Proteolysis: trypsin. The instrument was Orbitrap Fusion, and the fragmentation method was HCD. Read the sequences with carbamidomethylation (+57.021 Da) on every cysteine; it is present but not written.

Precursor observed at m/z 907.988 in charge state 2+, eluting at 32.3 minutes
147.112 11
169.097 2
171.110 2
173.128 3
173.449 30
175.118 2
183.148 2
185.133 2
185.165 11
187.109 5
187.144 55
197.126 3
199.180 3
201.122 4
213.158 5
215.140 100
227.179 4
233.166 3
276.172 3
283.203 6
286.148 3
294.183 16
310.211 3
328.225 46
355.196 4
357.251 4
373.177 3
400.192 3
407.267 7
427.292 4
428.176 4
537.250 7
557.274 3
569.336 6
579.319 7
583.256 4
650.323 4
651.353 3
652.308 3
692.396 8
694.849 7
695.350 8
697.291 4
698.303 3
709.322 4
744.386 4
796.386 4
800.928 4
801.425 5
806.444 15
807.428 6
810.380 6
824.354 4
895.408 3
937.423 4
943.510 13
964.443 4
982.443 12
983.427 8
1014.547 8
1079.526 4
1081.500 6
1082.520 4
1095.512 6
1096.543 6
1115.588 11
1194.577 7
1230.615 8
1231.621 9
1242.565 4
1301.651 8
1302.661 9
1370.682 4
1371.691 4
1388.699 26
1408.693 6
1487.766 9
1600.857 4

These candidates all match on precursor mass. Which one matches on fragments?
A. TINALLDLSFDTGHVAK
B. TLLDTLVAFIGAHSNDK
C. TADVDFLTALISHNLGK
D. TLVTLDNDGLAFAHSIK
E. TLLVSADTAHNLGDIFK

E

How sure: secure
Explained peaks:
147.11	y1
169.10	internal VS-H2O
187.11	internal VS
187.14	a2
197.13	b2-H2O
199.18	internal LL-CO
215.14	b2
227.18	internal LL
276.17	y2-H2O
294.18	y2
310.21	b3-H2O
328.23	b3
407.27	y3
427.29	b4
579.32	y5
692.40	y6
694.85	y13^2
695.35	y13^2 iso1
744.39	y14^2
800.93	y15^2
801.43	b8
806.44	y7
943.51	y8
1014.55	y9
1115.59	y10
1230.62	y11
1231.62	y11 iso1
1301.65	y12
1302.66	y12 iso1
1370.68	y13-H2O
1371.69	y13-H2O iso1
1388.70	y13
1408.69	b14
1487.77	y14
1600.86	y15